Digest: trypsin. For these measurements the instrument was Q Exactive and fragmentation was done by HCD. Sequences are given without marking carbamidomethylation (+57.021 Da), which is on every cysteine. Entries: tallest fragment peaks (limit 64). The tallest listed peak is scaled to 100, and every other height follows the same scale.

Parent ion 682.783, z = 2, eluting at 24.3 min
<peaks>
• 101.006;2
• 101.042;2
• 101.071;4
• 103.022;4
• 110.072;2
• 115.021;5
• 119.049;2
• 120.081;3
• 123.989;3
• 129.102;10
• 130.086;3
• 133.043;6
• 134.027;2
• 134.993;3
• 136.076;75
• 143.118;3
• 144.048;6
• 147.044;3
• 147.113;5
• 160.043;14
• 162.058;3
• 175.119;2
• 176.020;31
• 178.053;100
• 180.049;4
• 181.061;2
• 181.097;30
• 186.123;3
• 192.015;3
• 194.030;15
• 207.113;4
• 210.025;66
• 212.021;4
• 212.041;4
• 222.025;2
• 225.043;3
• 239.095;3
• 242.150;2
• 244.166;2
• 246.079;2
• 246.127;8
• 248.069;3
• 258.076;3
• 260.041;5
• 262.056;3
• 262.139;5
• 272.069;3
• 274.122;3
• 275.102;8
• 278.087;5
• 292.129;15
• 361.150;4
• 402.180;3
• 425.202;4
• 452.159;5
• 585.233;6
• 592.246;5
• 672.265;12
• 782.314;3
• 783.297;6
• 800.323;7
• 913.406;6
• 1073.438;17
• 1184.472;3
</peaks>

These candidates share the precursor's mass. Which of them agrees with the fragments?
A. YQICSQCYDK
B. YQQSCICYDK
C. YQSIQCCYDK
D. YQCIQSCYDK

D fits best. Number of matched b and y ions: 7 for A, 6 for B, 6 for C and 10 for D.

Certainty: 0.99
Interpreted peaks: 101.07 is imm Q | 129.10 is y1-H2O | 130.09 is y1-NH3 | 133.04 is imm C(cam) | 136.08 is imm Y | 147.11 is y1 | 262.14 is y2 | 275.10 is b2-NH3 | 292.13 is b2 | 402.18 is int. QCI | 425.20 is y3 | 452.16 is b3 | 585.23 is y4 | 592.25 is y9-H2O++ | 672.27 is y5 | 782.31 is y6-H2O | 783.30 is y6-NH3 | 800.32 is y6 | 913.41 is y7 | 1073.44 is y8 | 1184.47 is y9-NH3